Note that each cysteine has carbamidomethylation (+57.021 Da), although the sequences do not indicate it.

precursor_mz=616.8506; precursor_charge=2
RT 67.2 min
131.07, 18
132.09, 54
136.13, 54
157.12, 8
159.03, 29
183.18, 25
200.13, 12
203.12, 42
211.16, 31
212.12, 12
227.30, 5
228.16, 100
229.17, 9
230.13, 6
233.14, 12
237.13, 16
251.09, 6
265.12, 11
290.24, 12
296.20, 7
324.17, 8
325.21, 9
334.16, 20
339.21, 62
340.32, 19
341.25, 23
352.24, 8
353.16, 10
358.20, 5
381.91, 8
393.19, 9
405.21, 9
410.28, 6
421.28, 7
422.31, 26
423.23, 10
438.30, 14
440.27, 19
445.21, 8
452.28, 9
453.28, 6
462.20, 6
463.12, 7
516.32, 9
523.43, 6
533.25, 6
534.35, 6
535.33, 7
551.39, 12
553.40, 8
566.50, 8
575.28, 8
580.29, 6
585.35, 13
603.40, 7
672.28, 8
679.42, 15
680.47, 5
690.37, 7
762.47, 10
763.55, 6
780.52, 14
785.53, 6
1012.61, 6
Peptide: INLPIQTYSAL
Confidence: near certain, 99%
Modifications: none
Elemental formula: C57H93N13O17
Theoretical neutral mass: 1231.6812 Da
Intensity explained: 47%
Protein's organism: Homo sapiens
Cleavage: one end was not made by the enzyme
Order not shown by the fragments: I1-N2
Fragment matches:
- 132.09: y1
- 203.12: y2
- 290.24: y3
- 453.28: y4
- 228.16: b2
- 341.25: b3
- 438.30: b4
- 551.39: b5
- 679.42: b6
- 780.52: b7
- 211.16: b2-NH3
- 324.17: b3-NH3
- 421.28: b4-NH3
- 534.35: b5-NH3
- 762.47: b7-H2O
- 1012.61: b9-H2O
- 200.13: a2
- 410.28: a4
- 523.43: a5
- 136.13: Y immonium
- 680.47: b6 iso1

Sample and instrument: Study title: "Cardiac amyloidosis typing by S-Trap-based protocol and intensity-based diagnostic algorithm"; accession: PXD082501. The sample analysed here came from Homo sapiens. Proteins were proteolysed with trypsin. Instrument: Orbitrap Fusion; fragmentation: HCD. Low-resolution MS/MS; allow 0.5 m/z on fragment masses.